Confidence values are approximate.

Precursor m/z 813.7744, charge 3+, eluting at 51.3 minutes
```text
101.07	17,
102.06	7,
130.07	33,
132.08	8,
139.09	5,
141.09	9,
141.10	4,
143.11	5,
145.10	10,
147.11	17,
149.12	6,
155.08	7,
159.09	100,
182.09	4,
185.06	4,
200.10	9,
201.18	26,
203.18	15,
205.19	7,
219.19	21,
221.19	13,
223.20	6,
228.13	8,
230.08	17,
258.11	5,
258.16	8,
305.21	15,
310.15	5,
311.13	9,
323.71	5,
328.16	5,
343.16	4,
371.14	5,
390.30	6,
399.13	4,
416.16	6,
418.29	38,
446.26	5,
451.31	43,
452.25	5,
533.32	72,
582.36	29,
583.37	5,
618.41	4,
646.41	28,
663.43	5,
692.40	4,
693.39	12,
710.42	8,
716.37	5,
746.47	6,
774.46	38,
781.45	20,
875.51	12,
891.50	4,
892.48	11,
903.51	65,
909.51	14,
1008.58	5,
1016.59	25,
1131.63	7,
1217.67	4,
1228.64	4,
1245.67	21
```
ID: (itraq8)-IDLQEIN(deam)NWVQAQMK(itraq8) 0.80; else (itraq8)-IDLQEINN(deam)WVQAQMK(itraq8) 0.15
Same sequence; the site is what is uncertain.
Annotated peaks for the leading candidate:
```text
101.07	17 immonium Q,
102.06	7 immonium E,
130.07	33 ?,
132.08	8 ?,
139.09	5 ?,
141.09	9 ?,
141.10	4 ?,
143.11	5 ?,
145.10	10 ?,
147.11	17 ?,
149.12	6 ?,
155.08	7 ?,
159.09	100 immonium W,
182.09	4 ?,
185.06	4 ?,
200.10	9 internal-QA,
201.18	26 ?,
203.18	15 ?,
205.19	7 ?,
219.19	21 ?,
221.19	13 ?,
223.20	6 ?,
228.13	8 internal-VQ,
230.08	17 internal-N(deam)N,
258.11	5 internal-QE,
258.16	8 ?,
305.21	15 ?,
310.15	5 ?,
311.13	9 ?,
323.71	5 ?,
328.16	5 internal-QAQ,
343.16	4 internal-IN(deam)N,
371.14	5 ?,
390.30	6 a1,
399.13	4 ?,
416.16	6 internal-N(deam)NW,
418.29	38 b1,
446.26	5 ?,
451.31	43 y1,
452.25	5 ?,
533.32	72 b2,
582.36	29 y2,
583.37	5 ?,
618.41	4 a3,
646.41	28 b3,
663.43	5 ?,
692.40	4 ?,
693.39	12 y3-NH3,
710.42	8 y3,
716.37	5 ?,
746.47	6 a4,
774.46	38 b4,
781.45	20 y4,
875.51	12 a5,
891.50	4 ?,
892.48	11 y5-NH3,
903.51	65 b5,
909.51	14 y5,
1008.58	5 y6,
1016.59	25 b6,
1131.63	7 b7,
1217.67	4 a8,
1228.64	4 ?,
1245.67	21 b8
```

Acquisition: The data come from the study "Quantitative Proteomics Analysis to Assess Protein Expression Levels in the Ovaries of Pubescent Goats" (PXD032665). Source organism: Capra hircus. The sample: strain: Anhui white goat; material: ovary; itraq mix: prepubertal and pubertal ovaries. Proteolysis was carried out with trypsin. The instrument used was Q Exactive HF.